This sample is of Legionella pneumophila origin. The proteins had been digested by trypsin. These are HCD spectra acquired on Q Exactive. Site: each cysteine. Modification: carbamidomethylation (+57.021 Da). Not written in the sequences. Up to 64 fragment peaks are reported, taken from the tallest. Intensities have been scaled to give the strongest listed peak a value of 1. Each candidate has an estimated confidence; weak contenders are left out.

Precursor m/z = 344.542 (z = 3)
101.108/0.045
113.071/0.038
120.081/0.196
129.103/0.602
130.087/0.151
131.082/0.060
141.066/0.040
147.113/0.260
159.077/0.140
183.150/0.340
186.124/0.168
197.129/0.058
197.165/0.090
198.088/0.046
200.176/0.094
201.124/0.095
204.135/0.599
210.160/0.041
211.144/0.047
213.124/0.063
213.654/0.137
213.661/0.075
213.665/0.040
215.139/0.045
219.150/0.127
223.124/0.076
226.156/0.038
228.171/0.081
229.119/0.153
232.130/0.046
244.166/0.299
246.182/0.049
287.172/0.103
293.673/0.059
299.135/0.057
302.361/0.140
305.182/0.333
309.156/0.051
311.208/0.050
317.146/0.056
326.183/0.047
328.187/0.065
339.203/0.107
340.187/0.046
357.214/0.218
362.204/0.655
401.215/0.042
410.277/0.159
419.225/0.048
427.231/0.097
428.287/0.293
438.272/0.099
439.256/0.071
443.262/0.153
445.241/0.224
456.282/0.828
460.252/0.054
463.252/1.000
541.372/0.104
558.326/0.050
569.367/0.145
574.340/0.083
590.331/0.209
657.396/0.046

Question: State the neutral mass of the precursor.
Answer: Take the m/z, subtract 1.00728, multiply what remains by 3, and you get 1030.604 Da.

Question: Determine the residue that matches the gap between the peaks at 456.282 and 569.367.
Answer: Here the gap is 113.085, a match for leucine or isoleucine (L/I) with its residue mass of 113.084.

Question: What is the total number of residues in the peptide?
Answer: 10 residues long.

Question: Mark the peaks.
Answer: 147.113 (y1+ +K); 204.135 (y2+ +G); 305.182 (y3+ +T); 362.204 (y4+ +G); 463.252 (y5+ +T); 232.130 (y5++); 228.171 (b2+ +KV); 357.214 (b3+ +E); 456.282 (b4+ +V); 569.367 (b5+ +I); 129.103 (y1-H2O+); 130.087 (y1-NH3+); 186.124 (y2-H2O+); 287.172 (y3-H2O+); 445.241 (y5-H2O+); 223.124 (y5-H2O++); 558.326 (y6-H2O+); 657.396 (y7-H2O+); 210.160 (b2-H2O+); 211.144 (b2-NH3+); 339.203 (b3-H2O+); 340.187 (b3-NH3+); 438.272 (b4-H2O+); 439.256 (b4-NH3+); 101.108 (a1+); 200.176 (a2+); 428.287 (a4+); 541.372 (a5+); 131.082 (internal TG-CO); 141.066 (internal TG-H2O); 159.077 (internal TG); 197.129 (internal IT-H2O); 201.124 (internal VE-CO); 215.139 (internal IT); 229.119 (internal VE); 317.146 (internal TGTG); 328.187 (internal VEV)

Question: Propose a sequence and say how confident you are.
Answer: KVEVITGTGK [confident, 99%]

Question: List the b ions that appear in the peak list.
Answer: b2, b3, b4 and b5.

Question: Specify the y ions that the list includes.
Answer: y1, y2, y3, y4 and y5.